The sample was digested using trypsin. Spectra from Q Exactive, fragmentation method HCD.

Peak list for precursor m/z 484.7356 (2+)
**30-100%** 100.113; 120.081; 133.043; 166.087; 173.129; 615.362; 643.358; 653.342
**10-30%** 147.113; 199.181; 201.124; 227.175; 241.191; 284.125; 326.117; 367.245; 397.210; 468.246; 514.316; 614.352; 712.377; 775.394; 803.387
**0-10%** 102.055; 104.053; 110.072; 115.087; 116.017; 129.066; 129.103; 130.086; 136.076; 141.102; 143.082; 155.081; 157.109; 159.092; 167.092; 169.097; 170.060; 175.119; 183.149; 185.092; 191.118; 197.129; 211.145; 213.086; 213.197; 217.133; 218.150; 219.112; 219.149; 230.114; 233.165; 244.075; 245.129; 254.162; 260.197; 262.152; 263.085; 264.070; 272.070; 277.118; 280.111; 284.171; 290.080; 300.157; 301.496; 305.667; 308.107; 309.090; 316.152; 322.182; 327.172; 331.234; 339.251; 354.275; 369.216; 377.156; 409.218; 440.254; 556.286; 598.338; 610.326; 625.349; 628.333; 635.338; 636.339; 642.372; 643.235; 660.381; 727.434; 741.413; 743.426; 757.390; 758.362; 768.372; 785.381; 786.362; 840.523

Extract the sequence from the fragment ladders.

Precursor neutral mass is 967.457 Da (m/z 484.7356, charge state 2+).

Reading the b ions from the N-terminus, with a proton (1.007) as the start:
b2 254.162: +253.155 = a gap that could be P + R
b3 367.245: +113.083 = L/I
b4 514.316: +147.071 = F
b5 643.358: +129.042 = E
b6 803.387: +160.029 = C(+57.02)
Delta mass, final b ion to full peptide (MH+ minus water): 147.07 = F

From these steps alone: [253.155]LFEC(cam)F. Each L may be isoleucine.

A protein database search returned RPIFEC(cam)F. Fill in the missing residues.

RP weighs 253.154, for the gap of 253.155.
Whole peptide: calculated 967.459 Da, measured 967.457.

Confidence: 95%
Interpreted peaks: immonium E (102.055); immonium F (120.081); immonium C(cam) (133.043); y1 (166.087); b2 (254.162); y2-H2O (308.107); b5++ (322.182); y2 (326.117); a3 (339.251); b3 (367.245); b4 (514.316); a5 (615.362); b5-H2O (625.349); b5 (643.358); a6 (775.394); b6-H2O (785.381); b6-NH3 (786.362); b6 (803.387)